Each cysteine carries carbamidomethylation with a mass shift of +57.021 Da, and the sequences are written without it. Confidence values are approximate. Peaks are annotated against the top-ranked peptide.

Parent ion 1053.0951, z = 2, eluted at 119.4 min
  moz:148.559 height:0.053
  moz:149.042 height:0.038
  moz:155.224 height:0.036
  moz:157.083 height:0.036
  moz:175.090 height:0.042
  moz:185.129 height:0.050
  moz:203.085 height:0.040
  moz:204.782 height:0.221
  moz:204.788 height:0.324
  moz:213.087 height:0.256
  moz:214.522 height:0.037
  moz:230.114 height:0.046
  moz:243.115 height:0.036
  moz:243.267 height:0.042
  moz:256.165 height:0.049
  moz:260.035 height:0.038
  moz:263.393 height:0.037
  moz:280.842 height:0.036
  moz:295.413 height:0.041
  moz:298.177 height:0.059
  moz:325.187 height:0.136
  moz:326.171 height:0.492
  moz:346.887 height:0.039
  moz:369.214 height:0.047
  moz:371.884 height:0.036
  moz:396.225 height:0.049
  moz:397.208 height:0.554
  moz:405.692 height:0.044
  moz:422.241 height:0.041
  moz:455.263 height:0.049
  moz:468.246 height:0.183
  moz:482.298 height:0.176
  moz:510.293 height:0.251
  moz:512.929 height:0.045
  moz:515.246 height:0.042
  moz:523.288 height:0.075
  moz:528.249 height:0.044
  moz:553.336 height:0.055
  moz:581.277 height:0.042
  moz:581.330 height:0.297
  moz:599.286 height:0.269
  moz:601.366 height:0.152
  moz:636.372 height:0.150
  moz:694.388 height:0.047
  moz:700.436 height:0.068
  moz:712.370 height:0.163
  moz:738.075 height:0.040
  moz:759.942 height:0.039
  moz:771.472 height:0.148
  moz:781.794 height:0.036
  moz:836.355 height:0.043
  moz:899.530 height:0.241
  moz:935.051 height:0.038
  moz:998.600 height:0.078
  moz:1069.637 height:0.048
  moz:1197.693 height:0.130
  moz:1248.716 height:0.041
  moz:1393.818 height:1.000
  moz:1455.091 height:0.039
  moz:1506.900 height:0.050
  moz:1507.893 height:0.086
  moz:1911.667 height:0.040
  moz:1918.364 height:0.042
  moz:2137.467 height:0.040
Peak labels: 601.366: y5, 700.436: y6, 771.472: y7, 899.530: y9, 998.600: y10, 1069.637: y11, 1197.693: y12, 1393.818: y14, 1506.900: y15, 203.085: b2, 528.249: b5, 599.286: b6, 712.370: b7, 581.277: b6-H2O, 175.090: a2, 325.187: internal PVQ, 326.171: internal PDL, 396.225: internal PVQA, 397.208: internal PDLA, 455.263: internal VQNL, 510.293: internal PDLAL, 1507.893: y15 iso1
Matches: {"AMPDLALPVQAVGAAVQNLVK": "99%"}
Mods: none
Formula: C94H161N25O27S
Explained intensity: 57%
Cleavages seen: 11 of 20
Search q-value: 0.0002
Measured neutral mass: 2104.176 Da
Order taken from the database: A1-M2, P3-L5, P8-V9, G13-A14, Q17-K21

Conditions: The digestion used trypsin. Recorded on Q Exactive.